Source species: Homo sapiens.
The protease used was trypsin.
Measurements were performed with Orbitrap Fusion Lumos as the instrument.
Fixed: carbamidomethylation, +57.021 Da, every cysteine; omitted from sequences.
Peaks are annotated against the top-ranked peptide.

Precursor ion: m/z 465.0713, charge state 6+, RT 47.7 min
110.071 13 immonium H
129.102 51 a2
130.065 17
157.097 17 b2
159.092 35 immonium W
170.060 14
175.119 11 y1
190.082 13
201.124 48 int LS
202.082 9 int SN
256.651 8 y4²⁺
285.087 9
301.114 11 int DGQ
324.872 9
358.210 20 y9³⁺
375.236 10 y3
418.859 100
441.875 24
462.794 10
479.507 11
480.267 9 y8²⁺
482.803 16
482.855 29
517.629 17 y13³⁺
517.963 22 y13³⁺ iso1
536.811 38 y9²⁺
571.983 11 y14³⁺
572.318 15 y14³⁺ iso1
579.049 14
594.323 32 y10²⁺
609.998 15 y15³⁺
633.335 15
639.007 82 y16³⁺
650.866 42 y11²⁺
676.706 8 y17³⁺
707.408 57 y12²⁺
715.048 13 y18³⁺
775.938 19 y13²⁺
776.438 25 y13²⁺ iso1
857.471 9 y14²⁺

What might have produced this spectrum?
GVDGQWDLSNYHLLDLGRPHHSIR (99%)

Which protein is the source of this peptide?
C-Jun-amino-terminal kinase-interacting protein 4 (SPAG9, O60271), residues 1028 to 1051.

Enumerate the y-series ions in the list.
y1, y3, y4, y8, y9, y10, y11, y12, y13, y14, y15, y16, y17 and y18.

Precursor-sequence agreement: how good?
Theory gives m/z 465.0714; the error is then -0.1 ppm.